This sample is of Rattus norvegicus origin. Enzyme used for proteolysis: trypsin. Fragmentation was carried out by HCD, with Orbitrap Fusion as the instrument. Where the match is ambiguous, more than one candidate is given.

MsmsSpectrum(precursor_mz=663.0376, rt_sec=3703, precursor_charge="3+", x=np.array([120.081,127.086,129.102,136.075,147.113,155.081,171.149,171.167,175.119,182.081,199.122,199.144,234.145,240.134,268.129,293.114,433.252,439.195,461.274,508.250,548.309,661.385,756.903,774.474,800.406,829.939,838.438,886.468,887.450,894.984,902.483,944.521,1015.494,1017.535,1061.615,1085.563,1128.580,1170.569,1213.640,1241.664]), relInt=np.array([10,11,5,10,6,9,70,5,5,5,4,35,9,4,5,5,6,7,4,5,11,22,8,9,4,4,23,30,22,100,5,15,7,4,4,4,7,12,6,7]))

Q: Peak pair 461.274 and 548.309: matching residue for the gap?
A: Here the gap is 87.035, a match for serine (S) with its residue mass of 87.032.

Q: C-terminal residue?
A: Lysine [K].

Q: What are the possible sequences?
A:
* VVLYRPNQDQILSNLSK	firm, 99%

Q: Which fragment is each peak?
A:
- 147.113: y1 +K
- 234.145: y2 +S
- 461.274: y4 +NL
- 548.309: y5 +S
- 661.385: y6 +L
- 774.474: y7 +I
- 756.903: y13^2
- 838.438: y14^2 +Y
- 894.984: y15^2 +L
- 944.521: y16^2 +V
- 199.144: b2 +VV
- 1085.563: b9
- 1213.640: b10 +Q
- 129.102: y1-H2O
- 1128.580: y10-NH3
- 1241.664: y11-H2O
- 829.939: y14-NH3^2
- 886.468: y15-NH3^2
- 171.149: a2
- 433.252: int(LYR)
- 136.075: imm(Y)